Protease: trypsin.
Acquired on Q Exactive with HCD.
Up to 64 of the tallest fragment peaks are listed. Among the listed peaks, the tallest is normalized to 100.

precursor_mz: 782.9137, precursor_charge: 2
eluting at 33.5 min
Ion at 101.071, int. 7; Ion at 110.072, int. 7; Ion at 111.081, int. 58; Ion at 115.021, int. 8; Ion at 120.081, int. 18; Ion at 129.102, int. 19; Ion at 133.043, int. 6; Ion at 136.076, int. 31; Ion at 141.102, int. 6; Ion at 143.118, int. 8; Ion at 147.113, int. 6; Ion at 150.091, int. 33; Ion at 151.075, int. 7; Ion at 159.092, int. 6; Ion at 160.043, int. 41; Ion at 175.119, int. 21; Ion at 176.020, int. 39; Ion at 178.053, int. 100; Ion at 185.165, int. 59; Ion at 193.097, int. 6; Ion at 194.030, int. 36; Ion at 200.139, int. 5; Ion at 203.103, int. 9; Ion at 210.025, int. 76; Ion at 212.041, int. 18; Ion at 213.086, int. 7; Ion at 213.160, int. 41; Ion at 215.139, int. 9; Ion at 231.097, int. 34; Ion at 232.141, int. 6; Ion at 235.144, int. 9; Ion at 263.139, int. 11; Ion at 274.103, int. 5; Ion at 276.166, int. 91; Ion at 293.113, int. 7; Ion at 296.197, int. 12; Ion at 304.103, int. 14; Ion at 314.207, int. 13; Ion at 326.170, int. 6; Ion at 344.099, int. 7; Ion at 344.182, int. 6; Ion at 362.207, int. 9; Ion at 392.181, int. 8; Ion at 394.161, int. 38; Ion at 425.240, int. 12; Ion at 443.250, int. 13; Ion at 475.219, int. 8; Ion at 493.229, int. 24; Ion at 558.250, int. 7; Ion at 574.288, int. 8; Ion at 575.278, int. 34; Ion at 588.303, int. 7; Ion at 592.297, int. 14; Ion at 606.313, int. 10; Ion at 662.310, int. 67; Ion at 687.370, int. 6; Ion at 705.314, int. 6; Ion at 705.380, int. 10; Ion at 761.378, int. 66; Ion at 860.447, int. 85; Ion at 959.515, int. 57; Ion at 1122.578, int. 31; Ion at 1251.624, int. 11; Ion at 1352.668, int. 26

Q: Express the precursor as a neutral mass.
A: It comes to 1563.813 Da, via (m/z − 1.00728) × 2.

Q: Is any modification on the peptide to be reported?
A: None to report.

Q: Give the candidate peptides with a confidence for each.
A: VITEYVVVSPSDTR
Confidence: very high, 99%
Runners-up: nothing close

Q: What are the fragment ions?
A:
imm. Y	136.076
y1	175.119
a2	185.165
internal TE-CO	203.103
internal TE-H2O	213.086
b2	213.160
internal IT	215.139
internal TE	231.097
internal YV-CO	235.144
internal YV	263.139
y2	276.166
internal EY	293.113
b3-H2O	296.197
b3	314.207
internal ITE-H2O	326.170
internal ITE	344.182
internal YVV	362.207
internal EYV	392.181
internal TEY	394.161
b4-H2O	425.240
b4	443.250
internal TEYV	493.229
y5-NH3	558.250
y5	575.278
b5-H2O	588.303
b5	606.313
y6	662.310
b6-H2O	687.370
b6	705.380
y7	761.378
y8	860.447
y9	959.515
y10	1122.578
y11	1251.624
y12	1352.668

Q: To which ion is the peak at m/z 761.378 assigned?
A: The ion y7 accounts for m/z 761.378: the last 7 residues (VSPSDTR), charge 1+.

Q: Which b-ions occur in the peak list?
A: b2, b3, b4, b5 and b6.